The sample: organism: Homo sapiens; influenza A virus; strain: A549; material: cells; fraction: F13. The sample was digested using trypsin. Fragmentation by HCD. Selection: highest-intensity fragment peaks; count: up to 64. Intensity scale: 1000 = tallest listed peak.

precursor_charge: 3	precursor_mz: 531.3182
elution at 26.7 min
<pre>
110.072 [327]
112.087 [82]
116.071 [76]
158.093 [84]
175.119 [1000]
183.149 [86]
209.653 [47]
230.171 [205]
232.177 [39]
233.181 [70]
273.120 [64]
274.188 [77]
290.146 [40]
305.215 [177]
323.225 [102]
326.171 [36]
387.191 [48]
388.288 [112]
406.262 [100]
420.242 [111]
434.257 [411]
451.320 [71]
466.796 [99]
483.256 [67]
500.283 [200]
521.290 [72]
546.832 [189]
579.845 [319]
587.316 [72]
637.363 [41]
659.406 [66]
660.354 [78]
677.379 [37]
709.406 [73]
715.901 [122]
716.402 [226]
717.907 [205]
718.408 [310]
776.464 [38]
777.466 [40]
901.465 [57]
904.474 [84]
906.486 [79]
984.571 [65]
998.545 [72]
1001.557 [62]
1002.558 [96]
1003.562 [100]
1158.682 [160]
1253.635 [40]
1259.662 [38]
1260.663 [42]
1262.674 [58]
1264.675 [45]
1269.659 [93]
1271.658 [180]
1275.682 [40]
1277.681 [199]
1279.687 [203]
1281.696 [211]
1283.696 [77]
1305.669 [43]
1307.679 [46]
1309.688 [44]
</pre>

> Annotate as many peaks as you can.
immonium R-NH3 112.09, y1-NH3 158.09, y1 175.12, y2-NH3 273.12, y2 290.15, intact tag 305.22, int(PID) 326.17, a1 406.26, b1 434.26, y5^2 466.80, y4-NH3 483.26, y4 500.28, b4^2 546.83, y7^2 579.85, int(PEK[TMTpro]) 659.41, b3 660.35, int(PEK[TMTpro]PID) 984.57, y7 1158.68

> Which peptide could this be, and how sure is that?
1) [TMTpro]-EPEK[TMTpro]PIDR | 95%

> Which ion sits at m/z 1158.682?
m/z 1158.682 is labelled y7, which refers to the last 7 residues (PEKPIDR), charge 1+.

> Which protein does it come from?
Histone deacetylase complex subunit SAP18 (SAP18, O00422, Homo sapiens), residues 15 to 22.

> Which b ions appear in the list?
b1, b3 and b4.